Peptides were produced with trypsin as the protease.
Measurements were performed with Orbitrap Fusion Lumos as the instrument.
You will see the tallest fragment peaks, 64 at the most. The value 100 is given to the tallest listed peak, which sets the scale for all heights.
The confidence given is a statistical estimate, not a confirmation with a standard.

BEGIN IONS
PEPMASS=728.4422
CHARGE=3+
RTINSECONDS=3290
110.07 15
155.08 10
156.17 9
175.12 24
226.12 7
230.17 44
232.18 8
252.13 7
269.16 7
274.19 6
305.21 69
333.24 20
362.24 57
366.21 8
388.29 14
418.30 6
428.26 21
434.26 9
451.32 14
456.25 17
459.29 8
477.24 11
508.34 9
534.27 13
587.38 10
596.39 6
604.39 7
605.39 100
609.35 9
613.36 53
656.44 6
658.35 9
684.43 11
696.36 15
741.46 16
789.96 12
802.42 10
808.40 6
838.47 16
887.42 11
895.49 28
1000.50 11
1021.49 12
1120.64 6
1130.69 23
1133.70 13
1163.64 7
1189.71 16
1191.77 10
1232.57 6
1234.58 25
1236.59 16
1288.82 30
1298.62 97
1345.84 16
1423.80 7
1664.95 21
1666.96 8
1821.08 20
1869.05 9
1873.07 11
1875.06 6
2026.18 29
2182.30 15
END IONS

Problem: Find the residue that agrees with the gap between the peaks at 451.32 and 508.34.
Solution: The distance between the peaks is 57.02, which fits the residue mass of glycine (G), 57.02.

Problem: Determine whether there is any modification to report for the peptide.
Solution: Yes. To report: a TMTpro tag on the N-terminus, a TMTpro tag on K11 and a TMTpro tag on K14.

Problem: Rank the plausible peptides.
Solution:
- (+304.21)-GPPGPQGPPGK(+304.21)PGK(+304.21) 99%

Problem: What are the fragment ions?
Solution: 252.13 internal PPG | 305.21 whole tag | 362.24 b1 | 451.32 y1 | 459.29 b2 | 477.24 internal PPGPQ | 508.34 y2 | 534.27 internal PPGPQG | 587.38 y3-H2O | 596.39 y6^2 | 605.39 y3 | 613.36 b4 | 684.43 internal PPGK(+304.21) | 741.46 internal PGK(+304.21)PG | 789.96 b11^2 | 838.47 b6 | 895.49 b7 | 1191.77 y6 | 1288.82 y7 | 1345.84 y8

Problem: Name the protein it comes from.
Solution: Collagen, type IX, alpha 3 (Col9a3, A2ACT7), residues 28 to 41.